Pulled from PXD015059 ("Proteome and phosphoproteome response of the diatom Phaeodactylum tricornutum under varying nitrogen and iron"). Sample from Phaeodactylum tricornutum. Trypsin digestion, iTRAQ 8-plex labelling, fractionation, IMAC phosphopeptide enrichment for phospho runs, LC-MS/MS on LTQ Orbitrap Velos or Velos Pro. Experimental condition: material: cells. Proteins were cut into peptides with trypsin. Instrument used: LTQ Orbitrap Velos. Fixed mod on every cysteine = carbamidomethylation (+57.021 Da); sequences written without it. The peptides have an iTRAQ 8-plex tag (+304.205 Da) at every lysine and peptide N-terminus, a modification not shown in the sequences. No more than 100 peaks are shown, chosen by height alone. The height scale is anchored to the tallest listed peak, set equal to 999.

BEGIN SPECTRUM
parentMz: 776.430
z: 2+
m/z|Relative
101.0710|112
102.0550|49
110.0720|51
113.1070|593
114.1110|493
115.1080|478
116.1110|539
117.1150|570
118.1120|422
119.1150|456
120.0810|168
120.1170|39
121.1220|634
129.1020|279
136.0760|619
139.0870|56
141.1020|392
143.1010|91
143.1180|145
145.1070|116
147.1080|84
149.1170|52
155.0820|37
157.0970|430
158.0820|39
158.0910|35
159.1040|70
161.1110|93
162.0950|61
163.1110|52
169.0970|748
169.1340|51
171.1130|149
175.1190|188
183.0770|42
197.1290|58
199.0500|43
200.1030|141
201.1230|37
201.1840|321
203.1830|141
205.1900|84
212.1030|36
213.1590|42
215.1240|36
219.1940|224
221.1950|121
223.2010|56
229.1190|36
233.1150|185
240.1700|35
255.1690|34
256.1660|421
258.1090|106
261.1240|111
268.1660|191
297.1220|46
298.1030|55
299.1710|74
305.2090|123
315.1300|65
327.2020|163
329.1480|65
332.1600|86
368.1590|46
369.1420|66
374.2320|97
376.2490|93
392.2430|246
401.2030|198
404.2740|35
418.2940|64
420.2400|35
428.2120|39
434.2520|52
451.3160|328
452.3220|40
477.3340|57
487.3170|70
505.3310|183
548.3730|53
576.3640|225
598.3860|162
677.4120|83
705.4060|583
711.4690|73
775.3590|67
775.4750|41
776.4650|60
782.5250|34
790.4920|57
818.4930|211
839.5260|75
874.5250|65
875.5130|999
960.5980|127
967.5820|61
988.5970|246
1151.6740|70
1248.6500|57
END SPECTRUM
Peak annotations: 233.1150 y2 +VD, 401.2030 y4 +PA, 392.2430 b1 +S, 505.3310 b2 +I, 576.3640 b3 +A, 705.4060 b4 +E, 818.4930 b5 +L, 875.5130 b6 +G, 988.5970 b7 +I, 1151.6740 b8 +Y, 487.3170 b2-H2O, 477.3340 a2, 548.3730 a3, 677.4120 a4, 790.4920 a5, 960.5980 a7, 268.1660 int PAV, 332.1600 int YPA, 102.0550 imm(E), 136.0760 imm(Y), 113.1070 tag reporter, 114.1110 tag reporter, 115.1080 tag reporter, 116.1110 tag reporter, 117.1150 tag reporter, 118.1120 tag reporter, 119.1150 tag reporter, 120.1170 tag reporter, 121.1220 tag reporter
Likeliest peptide: SIAELGIYPAVD [almost certain, 99%]
Modifications: only the fixed ones; Formula: C64[13C]7H114N15[15N]O22; Monoisotopic mass: 1550.8499 Da; Cleavages seen: 9 of 11; Protein match: ATP synthase subunit beta (atpB, B7FS46); Taxon: Phaeodactylum tricornutum; Neutral mass: 1550.845 Da; Termini: one end was not made by the enzyme